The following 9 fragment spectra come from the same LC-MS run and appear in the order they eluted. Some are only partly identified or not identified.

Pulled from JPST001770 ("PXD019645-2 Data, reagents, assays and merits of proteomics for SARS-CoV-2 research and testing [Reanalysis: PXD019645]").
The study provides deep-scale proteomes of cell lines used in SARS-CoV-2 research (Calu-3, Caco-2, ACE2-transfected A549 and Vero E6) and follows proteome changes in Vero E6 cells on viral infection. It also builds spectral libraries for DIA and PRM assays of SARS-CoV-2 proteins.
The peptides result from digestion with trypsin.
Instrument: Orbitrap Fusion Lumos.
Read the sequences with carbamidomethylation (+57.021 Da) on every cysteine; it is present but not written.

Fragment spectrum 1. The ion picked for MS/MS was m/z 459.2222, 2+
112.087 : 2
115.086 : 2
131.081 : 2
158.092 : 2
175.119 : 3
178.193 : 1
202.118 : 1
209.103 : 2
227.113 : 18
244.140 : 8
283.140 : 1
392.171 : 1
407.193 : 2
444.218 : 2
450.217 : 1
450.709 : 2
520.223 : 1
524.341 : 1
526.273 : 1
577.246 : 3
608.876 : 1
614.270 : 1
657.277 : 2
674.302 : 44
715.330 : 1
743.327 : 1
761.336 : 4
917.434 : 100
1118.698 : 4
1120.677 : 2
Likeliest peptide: not identified
Neutral mass: 916.430 Da

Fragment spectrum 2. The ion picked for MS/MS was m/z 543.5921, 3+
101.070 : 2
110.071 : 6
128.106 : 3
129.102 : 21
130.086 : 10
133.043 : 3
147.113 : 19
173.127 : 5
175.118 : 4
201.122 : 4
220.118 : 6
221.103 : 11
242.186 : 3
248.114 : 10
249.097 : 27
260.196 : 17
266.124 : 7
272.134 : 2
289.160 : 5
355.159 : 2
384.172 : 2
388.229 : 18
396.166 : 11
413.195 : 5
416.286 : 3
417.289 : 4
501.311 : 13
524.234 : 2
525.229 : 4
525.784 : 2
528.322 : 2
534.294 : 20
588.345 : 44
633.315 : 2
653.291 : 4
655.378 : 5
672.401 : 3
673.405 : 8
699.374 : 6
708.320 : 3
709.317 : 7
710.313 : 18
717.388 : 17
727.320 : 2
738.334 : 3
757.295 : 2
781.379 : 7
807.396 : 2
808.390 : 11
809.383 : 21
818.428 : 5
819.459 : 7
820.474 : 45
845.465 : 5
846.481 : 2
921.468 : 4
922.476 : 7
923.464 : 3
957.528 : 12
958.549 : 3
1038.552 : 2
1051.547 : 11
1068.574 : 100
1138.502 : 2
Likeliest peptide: no peptide assigned
Neutral mass: 1627.754 Da

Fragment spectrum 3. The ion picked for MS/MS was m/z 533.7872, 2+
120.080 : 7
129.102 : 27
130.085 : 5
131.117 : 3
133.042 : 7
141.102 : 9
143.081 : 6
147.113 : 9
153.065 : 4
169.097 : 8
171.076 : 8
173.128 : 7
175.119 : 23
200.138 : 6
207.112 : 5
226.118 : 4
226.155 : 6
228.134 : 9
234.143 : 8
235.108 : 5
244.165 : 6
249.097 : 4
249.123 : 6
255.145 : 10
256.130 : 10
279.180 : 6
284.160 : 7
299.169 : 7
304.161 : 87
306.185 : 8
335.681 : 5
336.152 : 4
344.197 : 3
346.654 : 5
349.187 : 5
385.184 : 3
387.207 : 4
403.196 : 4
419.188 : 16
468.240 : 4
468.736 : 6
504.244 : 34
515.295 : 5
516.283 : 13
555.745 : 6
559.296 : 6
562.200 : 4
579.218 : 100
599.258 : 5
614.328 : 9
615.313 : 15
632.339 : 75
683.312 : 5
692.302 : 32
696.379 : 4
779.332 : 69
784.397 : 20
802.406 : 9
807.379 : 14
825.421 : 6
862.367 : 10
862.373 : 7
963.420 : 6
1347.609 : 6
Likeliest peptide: no reliable match
Neutral mass: 1065.560 Da

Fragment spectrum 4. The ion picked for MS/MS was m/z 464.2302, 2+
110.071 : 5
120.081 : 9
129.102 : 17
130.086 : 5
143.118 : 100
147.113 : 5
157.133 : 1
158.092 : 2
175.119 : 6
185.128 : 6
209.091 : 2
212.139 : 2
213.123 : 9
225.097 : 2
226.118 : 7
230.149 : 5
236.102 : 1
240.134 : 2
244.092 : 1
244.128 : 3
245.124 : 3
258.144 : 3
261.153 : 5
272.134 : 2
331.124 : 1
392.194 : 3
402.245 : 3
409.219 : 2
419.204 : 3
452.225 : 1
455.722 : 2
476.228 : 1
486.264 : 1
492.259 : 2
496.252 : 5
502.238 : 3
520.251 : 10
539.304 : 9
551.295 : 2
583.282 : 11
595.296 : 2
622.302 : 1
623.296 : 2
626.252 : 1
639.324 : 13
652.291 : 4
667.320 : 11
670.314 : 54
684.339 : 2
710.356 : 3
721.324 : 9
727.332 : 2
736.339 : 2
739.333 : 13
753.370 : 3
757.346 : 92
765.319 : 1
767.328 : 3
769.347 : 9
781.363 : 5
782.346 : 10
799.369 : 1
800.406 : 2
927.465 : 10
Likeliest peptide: none found
Neutral mass: 926.446 Da

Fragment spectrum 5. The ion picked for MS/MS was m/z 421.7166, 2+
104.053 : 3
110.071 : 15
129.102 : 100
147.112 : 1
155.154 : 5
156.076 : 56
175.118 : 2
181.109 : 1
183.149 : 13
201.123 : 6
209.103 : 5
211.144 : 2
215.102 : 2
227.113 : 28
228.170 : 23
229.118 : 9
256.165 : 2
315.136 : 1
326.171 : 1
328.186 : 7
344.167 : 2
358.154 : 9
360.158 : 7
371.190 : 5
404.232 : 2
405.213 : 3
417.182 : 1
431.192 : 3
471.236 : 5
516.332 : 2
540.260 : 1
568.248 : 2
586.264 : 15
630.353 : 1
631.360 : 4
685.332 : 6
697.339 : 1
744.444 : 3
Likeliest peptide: no peptide assigned
Neutral mass: 841.419 Da

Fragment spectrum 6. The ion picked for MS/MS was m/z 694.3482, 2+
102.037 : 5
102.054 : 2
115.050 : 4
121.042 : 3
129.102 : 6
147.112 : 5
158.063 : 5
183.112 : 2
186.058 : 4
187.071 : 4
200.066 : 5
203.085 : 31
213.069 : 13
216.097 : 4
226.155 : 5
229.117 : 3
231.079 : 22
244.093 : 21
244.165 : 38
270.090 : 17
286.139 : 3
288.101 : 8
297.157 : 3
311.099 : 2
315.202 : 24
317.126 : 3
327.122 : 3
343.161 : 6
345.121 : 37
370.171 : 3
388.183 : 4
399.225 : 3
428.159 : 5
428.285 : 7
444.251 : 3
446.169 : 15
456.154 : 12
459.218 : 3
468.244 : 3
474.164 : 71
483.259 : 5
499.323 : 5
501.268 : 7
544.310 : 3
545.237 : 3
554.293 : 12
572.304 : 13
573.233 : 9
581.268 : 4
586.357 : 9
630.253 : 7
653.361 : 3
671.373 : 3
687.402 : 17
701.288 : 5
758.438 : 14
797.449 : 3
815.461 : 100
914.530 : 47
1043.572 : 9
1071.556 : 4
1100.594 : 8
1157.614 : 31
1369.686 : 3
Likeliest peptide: not identified
Neutral mass: 1386.682 Da

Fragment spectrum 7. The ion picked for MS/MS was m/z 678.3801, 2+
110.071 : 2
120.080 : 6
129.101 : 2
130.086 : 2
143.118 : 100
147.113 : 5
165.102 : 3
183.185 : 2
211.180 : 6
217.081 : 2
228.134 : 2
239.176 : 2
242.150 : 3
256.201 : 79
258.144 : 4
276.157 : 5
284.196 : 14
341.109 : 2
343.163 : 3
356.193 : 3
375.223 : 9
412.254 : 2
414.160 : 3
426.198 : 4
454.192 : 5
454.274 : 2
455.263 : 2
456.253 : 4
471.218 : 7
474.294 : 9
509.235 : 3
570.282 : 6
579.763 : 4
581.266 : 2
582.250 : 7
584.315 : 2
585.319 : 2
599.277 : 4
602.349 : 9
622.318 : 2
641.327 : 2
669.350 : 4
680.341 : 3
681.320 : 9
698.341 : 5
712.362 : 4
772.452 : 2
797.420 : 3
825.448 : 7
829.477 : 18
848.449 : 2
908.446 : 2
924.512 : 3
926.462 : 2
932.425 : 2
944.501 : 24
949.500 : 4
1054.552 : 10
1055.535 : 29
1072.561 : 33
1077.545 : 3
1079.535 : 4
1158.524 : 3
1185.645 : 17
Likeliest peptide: unidentified
Neutral mass: 1354.746 Da

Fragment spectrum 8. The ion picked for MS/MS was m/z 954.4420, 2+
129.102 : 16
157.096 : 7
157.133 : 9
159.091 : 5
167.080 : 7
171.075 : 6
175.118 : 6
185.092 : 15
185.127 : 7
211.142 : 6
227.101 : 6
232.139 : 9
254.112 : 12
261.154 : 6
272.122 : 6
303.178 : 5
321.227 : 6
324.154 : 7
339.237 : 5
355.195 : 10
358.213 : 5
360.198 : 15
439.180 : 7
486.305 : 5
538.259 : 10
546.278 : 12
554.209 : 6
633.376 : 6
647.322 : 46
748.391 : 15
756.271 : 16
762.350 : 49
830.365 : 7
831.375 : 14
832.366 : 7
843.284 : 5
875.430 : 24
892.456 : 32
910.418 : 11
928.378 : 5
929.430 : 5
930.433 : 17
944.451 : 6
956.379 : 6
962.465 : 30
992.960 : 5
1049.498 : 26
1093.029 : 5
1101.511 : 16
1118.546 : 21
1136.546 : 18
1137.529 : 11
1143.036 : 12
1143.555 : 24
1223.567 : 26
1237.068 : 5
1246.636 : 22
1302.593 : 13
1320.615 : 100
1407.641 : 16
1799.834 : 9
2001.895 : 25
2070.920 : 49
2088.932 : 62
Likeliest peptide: none found
Neutral mass: 1906.869 Da

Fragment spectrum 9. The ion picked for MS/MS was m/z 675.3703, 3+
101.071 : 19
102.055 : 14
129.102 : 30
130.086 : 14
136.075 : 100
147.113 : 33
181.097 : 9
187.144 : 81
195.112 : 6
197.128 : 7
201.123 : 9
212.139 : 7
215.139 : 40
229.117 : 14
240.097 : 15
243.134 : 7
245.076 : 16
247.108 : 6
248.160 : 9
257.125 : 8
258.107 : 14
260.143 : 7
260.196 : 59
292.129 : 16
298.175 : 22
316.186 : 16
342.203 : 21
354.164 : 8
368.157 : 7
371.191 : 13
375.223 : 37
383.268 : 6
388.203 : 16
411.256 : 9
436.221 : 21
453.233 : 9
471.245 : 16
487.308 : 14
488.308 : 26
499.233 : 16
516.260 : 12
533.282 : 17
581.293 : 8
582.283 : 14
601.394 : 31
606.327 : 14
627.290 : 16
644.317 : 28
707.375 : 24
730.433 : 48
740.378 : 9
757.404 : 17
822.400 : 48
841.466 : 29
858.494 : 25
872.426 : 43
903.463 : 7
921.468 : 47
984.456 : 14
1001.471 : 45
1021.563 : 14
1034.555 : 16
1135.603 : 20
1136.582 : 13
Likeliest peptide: no peptide assigned
Neutral mass: 2023.089 Da